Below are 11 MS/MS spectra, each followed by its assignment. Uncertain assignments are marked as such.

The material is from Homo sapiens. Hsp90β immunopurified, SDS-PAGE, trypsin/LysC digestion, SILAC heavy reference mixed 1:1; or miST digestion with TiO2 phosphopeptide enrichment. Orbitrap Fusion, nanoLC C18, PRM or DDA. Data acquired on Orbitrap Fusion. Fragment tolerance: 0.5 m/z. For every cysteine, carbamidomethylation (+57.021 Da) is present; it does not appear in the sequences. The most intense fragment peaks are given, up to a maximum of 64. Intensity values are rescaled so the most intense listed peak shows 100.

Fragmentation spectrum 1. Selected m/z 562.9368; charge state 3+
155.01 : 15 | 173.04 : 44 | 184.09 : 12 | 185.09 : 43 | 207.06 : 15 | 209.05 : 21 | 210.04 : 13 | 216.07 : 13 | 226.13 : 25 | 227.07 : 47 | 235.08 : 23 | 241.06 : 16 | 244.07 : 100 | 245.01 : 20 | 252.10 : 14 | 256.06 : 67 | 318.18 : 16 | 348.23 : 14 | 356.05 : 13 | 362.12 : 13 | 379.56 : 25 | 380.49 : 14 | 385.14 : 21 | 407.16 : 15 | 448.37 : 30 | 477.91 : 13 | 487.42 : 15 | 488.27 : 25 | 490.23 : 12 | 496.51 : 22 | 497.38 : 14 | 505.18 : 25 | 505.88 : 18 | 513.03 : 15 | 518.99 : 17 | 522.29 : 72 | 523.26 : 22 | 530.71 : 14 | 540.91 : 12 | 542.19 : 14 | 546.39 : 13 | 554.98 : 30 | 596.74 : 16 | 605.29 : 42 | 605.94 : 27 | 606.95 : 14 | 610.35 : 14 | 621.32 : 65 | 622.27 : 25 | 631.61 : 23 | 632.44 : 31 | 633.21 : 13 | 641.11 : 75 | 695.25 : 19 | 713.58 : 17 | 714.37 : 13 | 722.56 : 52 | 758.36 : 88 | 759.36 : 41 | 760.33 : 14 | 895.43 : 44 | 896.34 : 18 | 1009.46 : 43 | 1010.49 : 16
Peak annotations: y1 +R(+10) = 185.09, y2 +A = 256.06, y3 +E = 385.14, y4 +H = 522.29, y5 +V = 621.32, y6 +H = 758.36, y7 +H = 895.43, y7++ = 448.37, y8 +N = 1009.46, y9++ +V = 554.98, y10++ +T = 605.29, y11++ +A = 641.11, y12++ +Y = 722.56, b2 +DQ = 244.07, b3 +Y = 407.16, b2-NH3 = 227.07, a2 = 216.07, y8++ or y4-NH3 = 505.18, y4 isotope = 523.26, y5 isotope = 622.27, y6 isotope = 759.36, y7 isotope = 896.34, y8 isotope = 1010.49
Leading candidate: DQYATVNHHVHEAR(+10)
Chance of being right: 99%
Mass error: -0.7 ppm
Matched intensity: 58%

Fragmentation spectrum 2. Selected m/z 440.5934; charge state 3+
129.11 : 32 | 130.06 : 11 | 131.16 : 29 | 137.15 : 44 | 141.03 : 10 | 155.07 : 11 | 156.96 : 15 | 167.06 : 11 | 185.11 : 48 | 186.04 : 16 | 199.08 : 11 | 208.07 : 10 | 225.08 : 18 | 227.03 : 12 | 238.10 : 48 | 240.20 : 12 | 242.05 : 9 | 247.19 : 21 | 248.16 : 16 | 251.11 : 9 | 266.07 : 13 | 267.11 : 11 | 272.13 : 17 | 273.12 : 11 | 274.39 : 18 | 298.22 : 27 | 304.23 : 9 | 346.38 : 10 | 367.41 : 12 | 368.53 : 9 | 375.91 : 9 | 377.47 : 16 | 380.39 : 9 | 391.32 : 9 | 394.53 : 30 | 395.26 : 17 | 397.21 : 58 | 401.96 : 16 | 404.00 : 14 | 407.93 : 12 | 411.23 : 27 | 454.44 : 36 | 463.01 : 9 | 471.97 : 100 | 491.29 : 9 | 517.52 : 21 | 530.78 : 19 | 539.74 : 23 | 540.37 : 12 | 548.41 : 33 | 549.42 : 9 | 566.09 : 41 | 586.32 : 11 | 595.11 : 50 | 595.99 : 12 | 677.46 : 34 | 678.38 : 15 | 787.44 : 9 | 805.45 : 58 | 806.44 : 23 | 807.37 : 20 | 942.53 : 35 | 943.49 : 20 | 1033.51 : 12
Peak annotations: y1 +R(+10) = 185.11, y2 +L = 298.22, y3 +I = 411.23, y4 +H = 548.41, y5 +E = 677.46, y6 +Q = 805.45, y7 +H = 942.53, y7++ = 471.97, y8++ +K(+8) = 539.74, b2-NH3 = 225.08, y4 isotope = 549.42, y5 isotope = 678.38, y6 isotope = 806.44, y7 isotope = 943.49
Leading candidate: IQK(+8)HQEHILR(+10)
Chance of being right: 99%
Mass error: -0.4 ppm
Matched intensity: 35%

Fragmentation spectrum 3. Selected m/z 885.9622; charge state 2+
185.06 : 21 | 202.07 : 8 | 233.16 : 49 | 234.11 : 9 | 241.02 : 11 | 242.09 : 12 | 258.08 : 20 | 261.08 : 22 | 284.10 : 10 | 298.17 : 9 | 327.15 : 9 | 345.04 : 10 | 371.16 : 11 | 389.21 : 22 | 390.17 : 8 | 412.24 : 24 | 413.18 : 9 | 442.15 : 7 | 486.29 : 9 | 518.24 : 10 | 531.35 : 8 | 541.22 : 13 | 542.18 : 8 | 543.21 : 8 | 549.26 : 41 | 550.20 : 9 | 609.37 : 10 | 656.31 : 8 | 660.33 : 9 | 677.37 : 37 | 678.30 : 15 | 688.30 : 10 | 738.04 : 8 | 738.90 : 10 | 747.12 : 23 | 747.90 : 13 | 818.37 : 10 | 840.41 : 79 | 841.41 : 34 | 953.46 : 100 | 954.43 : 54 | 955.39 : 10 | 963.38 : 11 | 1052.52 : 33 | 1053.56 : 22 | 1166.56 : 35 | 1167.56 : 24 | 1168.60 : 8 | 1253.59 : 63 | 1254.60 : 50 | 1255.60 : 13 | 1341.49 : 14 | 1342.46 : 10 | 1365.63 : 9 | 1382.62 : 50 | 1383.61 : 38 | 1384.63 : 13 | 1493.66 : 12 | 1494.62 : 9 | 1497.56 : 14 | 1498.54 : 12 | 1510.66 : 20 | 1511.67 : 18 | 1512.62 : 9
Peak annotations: y1 +R(+10) = 185.06, y2 +L = 298.17, y3 +N = 412.24, y4 +H = 549.26, y5 +Q = 677.37, y6 +Y = 840.41, y7 +L = 953.46, y8 +V = 1052.52, y9 +N = 1166.56, y10 +S = 1253.59, y11 +E = 1382.62, y12 +Q = 1510.66, b2 +FL = 261.08, b3 +Q = 389.21, b4 +E = 518.24, b7 +SNV = 818.37, y4-H2O = 531.35, y5-NH3 = 660.33, y11-NH3 = 1365.63, y12-NH3 = 1493.66, b3-H2O = 371.16, a2 = 233.16, b3 isotope = 390.17, y3 isotope = 413.18, y4 isotope = 550.20, y5 isotope = 678.30, y6 isotope = 841.41, y7 isotope = 954.43, y8 isotope = 1053.56, y9 isotope = 1167.56, y10 isotope = 1254.60, y11 isotope = 1383.61, y12-NH3 isotope = 1494.62, y12 isotope = 1511.67
Leading candidate: FLQESNVLYQHNLR(+10)
Chance of being right: 99%
Mass error: +0.6 ppm
Matched intensity: 74%

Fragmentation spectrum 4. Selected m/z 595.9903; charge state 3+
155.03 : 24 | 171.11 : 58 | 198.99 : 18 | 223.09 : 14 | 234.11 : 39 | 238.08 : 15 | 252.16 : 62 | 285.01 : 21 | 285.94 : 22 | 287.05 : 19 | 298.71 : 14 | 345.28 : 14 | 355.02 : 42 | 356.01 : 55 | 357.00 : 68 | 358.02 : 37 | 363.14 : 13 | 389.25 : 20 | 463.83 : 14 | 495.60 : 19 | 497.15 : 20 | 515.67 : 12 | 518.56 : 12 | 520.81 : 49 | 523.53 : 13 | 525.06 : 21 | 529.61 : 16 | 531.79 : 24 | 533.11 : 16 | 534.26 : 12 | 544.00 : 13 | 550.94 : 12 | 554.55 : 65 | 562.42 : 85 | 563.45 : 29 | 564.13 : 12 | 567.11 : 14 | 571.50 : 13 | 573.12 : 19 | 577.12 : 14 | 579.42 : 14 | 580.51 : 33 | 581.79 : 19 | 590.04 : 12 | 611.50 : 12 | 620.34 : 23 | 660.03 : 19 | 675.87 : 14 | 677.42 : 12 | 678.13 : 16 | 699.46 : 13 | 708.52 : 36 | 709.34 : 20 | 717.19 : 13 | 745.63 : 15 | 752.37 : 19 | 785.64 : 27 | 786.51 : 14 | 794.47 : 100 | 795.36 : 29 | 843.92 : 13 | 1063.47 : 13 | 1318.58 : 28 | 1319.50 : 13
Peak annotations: y1 +K(+8) = 155.03, y2 +P = 252.16, y3 +H = 389.25, y4 +K(+8) = 525.06, y6 +NL = 752.37, y11++ = 678.13, y13++ +PK(+8) = 794.47, y14+++ +P = 562.42, b2 +TP = 198.99, b12++ = 699.46, y2-H2O = 234.11, y5-H2O = 620.34, a2 = 171.11, parent-H2O+++ = 590.04
Leading candidate: TPPK(+8)EEQSENLK(+8)HPK(+8)
Chance of being right: 99%
Mass error: +0.4 ppm
Matched intensity: 32%

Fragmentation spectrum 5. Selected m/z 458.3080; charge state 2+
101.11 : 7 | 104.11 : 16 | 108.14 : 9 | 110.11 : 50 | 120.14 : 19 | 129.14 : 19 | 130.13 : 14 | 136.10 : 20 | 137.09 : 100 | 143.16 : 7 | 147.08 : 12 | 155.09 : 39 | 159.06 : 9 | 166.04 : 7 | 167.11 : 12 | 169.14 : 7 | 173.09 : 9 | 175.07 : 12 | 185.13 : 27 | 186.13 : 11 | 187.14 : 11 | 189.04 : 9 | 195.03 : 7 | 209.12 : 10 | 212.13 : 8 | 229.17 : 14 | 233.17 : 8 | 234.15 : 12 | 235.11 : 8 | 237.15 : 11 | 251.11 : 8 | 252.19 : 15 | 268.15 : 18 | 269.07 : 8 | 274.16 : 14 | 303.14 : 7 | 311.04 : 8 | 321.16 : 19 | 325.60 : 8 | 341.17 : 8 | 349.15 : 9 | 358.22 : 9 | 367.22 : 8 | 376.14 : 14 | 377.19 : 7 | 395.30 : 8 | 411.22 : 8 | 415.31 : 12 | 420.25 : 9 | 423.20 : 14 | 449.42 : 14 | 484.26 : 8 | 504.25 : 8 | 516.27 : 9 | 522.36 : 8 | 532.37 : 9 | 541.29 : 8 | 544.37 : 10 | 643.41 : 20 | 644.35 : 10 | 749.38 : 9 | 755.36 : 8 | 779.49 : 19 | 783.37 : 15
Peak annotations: no ion series assigned
Leading candidate: unassigned

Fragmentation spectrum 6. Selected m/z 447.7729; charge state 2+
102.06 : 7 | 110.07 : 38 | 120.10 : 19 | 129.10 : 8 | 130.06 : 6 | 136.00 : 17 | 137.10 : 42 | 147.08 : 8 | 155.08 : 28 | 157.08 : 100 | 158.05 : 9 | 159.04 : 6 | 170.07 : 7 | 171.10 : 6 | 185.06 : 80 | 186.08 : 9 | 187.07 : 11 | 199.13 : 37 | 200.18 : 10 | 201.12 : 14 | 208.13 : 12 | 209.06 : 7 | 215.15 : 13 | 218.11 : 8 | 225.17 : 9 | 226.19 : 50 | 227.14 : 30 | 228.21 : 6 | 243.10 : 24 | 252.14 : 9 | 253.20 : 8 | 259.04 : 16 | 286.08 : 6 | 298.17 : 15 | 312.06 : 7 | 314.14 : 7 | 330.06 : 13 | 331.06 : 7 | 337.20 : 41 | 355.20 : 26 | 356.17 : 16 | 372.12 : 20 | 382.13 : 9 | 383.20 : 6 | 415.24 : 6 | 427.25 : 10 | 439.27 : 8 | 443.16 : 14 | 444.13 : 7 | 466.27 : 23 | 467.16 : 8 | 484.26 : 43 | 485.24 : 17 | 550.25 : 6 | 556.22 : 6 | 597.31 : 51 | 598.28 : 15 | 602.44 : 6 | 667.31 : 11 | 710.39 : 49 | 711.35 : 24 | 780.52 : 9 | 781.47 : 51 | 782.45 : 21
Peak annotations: y1 +K(+8) = 155.08, y2 +A = 226.19, y3 +E = 355.20, y4 +E = 484.26, y5 +L = 597.31, y6 +L = 710.39, y7 +A = 781.47, b2 +IA = 185.06, b3 +L = 298.17, y1-H2O = 137.10, y2-H2O = 208.13, y3-H2O = 337.20, a2 = 157.08, y4 isotope = 485.24, y5 isotope = 598.28, y6 isotope = 711.35, y7 isotope = 782.45
Leading candidate: IALLEEAK(+8)
Chance of being right: 99%
Mass error: -0.1 ppm
Matched intensity: 55%

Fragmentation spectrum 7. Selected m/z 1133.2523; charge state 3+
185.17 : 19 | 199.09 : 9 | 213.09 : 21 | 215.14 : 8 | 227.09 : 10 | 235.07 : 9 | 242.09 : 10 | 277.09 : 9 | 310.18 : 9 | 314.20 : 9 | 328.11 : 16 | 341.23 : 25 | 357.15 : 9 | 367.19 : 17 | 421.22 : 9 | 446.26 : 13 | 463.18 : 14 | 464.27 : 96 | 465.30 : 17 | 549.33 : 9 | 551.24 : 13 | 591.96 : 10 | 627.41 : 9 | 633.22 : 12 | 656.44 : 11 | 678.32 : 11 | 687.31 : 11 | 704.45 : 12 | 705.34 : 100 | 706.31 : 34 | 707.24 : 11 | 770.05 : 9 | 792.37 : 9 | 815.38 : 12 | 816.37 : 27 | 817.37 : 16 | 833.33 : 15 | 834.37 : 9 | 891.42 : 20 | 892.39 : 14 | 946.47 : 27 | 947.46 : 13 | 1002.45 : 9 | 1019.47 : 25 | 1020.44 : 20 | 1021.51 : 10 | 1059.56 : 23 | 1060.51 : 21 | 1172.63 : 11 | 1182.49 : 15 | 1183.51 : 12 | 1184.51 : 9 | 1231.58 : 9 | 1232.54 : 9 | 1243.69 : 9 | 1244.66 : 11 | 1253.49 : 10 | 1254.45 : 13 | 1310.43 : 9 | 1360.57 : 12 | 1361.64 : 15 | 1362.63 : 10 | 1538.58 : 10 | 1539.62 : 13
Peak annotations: no ion series assigned
Leading candidate: not identified

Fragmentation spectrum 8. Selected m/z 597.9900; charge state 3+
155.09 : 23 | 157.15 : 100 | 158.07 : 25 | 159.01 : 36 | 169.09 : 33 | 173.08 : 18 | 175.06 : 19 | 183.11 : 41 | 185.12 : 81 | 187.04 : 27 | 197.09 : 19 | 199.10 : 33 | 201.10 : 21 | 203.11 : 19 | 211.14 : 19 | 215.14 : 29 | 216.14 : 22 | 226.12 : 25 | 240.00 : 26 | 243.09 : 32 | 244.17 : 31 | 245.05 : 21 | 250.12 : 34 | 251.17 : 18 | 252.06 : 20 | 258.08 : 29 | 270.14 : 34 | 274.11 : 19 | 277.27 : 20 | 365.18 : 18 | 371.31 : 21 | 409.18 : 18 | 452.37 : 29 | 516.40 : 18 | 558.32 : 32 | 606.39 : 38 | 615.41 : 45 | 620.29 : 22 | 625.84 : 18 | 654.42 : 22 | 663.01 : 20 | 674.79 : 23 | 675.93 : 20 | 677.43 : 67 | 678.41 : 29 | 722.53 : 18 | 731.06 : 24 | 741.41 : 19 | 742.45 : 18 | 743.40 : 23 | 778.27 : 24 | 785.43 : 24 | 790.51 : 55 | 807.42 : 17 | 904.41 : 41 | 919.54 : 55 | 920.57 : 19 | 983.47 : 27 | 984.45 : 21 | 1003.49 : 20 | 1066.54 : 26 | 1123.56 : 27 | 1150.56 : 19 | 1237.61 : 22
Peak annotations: y1 +K(+8) = 155.09, y5 = 606.39, y6 +A = 677.43, y7 +L = 790.51, y8 +E = 919.54, y9 +F = 1066.54, y10 +G = 1123.56, y11 +N = 1237.61, b2 +AL = 185.12, b10++ = 558.32, y13-H2O++ = 731.06, a2 = 157.15, y6 isotope = 678.41, y8 isotope = 920.57
Leading candidate: ALEQLNGFELAGR(+10)PMK(+8)
Chance of being right: 99%
Mass error: +0.8 ppm
Matched intensity: 33%

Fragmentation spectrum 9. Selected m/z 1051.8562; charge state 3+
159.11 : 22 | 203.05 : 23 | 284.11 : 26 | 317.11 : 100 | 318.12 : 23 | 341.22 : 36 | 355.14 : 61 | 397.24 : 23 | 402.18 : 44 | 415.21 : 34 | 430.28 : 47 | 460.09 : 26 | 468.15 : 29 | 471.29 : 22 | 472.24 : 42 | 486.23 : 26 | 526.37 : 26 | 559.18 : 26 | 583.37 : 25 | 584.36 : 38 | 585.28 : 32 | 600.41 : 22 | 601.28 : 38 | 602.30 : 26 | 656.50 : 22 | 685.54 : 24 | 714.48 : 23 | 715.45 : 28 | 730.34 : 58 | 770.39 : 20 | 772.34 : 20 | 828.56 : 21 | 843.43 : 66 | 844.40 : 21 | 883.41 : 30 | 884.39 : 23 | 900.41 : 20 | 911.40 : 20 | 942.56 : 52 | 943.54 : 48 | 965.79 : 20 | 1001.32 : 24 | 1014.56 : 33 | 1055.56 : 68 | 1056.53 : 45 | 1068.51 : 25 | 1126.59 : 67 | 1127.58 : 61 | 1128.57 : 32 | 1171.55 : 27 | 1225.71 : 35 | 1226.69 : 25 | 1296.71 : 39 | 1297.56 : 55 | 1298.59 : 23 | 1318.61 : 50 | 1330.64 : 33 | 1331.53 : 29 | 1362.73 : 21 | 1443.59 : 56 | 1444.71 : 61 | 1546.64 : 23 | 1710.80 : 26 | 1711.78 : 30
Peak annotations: y2 +WK(+8) = 341.22, y3 +M = 472.24, y4 +E = 601.28, y5 +E = 730.34, y6 +L = 843.43, y7 +V = 942.56, y8 +L = 1055.56, y9 +A = 1126.59, y10 +V = 1225.71, y11 +A = 1296.71, y23++ = 1297.56, y24++ +M = 1362.73, b2 +MA = 203.05, b3 +N = 317.11, b4 +L = 430.28, b12 = 1330.64, b13 +L = 1443.59, b19++ = 1014.56, y4-H2O = 583.37, y15 or b16-H2O = 1710.80, Imm-W = 159.11, y6 isotope = 844.40, y8 isotope = 1056.53, y9 isotope = 1127.58, y10 isotope = 1226.69, b12 isotope = 1331.53, b13 isotope = 1444.71
Leading candidate: MANLMGIEFHGELPSTEAVALVLEEMWK(+8)
Chance of being right: 99%
Mass error: -0.3 ppm
Matched intensity: 53%

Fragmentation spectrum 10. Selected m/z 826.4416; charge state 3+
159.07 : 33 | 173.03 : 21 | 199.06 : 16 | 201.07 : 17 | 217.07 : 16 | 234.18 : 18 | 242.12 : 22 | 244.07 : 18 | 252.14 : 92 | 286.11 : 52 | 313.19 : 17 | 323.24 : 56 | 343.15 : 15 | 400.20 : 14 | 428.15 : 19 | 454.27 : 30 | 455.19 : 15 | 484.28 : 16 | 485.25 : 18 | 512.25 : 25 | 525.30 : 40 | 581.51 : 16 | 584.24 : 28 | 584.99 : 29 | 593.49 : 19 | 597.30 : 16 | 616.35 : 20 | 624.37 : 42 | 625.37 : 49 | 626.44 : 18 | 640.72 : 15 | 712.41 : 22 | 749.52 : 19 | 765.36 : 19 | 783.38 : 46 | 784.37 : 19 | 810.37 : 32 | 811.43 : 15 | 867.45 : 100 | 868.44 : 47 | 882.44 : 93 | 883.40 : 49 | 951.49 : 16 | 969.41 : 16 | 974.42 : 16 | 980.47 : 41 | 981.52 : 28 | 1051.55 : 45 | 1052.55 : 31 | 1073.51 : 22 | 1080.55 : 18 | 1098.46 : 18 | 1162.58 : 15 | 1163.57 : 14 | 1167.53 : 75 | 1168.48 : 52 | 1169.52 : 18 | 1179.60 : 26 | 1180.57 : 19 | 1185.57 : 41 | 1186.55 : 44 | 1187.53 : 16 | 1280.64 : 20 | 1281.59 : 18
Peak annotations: y2 +PK(+8) = 252.14, y3 +A = 323.24, y4 +M = 454.27, y5 +A = 525.30, y6 +V = 624.37, y7 +W = 810.37, y8 +G = 867.45, y9 +L = 980.47, y10 +A = 1051.55, y11 +Q = 1179.60, b4 = 512.25, b5 +L = 625.37, b6 +S = 712.41, b7 +A = 783.38, b8 +V = 882.44, b9 +S = 969.41, b9++ = 485.25, b10 +E = 1098.46, b11 +S = 1185.57, b11++ = 593.49, b14++ +IQA = 749.52, y2-H2O = 234.18, b7-H2O = 765.36, b9-H2O = 951.49, b10-H2O = 1080.55, b11-H2O = 1167.53, b11-H2O++ = 584.24, b12-H2O = 1280.64, a4 = 484.28, a5 = 597.30, b5++ or y6++ = 313.19, b22++ or y11-NH3 = 1162.58, Imm-W = 159.07, b5 isotope = 626.44, b7 isotope = 784.37, y7 isotope = 811.43, y8 isotope = 868.44, y9 isotope = 981.52, y10 isotope = 1052.55, b11-H2O isotope = 1168.48, y11 isotope = 1180.57, b12-H2O isotope = 1281.59
Leading candidate: LFNHLSAVSESIQALGWVAMAPK(+8)
Chance of being right: 99%
Mass error: +0.1 ppm
Matched intensity: 74%

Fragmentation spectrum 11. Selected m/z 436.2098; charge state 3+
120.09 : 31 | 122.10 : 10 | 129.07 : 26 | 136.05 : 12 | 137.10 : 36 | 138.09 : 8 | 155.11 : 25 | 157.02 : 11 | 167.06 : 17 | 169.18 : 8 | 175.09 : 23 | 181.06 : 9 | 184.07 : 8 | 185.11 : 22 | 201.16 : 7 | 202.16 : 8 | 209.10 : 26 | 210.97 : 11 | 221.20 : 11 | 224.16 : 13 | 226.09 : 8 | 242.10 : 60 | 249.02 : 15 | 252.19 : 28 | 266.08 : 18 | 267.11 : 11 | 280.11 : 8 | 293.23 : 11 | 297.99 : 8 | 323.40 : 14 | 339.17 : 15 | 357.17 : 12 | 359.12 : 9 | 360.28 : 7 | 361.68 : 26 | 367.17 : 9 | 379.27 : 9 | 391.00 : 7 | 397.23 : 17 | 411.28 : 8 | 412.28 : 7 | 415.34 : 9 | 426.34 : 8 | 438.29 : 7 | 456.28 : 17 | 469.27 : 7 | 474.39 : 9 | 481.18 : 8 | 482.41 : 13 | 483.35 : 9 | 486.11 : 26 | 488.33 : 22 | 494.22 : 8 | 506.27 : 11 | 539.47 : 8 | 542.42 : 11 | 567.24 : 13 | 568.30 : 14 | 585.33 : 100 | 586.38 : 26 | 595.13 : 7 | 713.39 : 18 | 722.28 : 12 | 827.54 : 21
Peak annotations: y1 +R(+10) = 185.11, y2 +G = 242.10, y3 +D = 357.17, y4 +V = 456.28, y7++ +AHE = 397.23, b2 +HQ = 266.08, b3 +T = 367.17, b3++ = 184.07, b7++ = 426.34, y2-H2O = 224.16, y4-H2O = 438.29, y5++ or b5++ = 293.23, a3 or y3-H2O = 339.17, y6++ or b6++ = 361.68, b5-H2O or y5-H2O = 567.24, y5-NH3 or b5-NH3 = 568.30, y6 or b6 = 722.28, Imm-F = 120.09
Leading candidate: HQTFAHEVDGR(+10)
Chance of being right: 99%
Mass error: -1.1 ppm
Matched intensity: 31%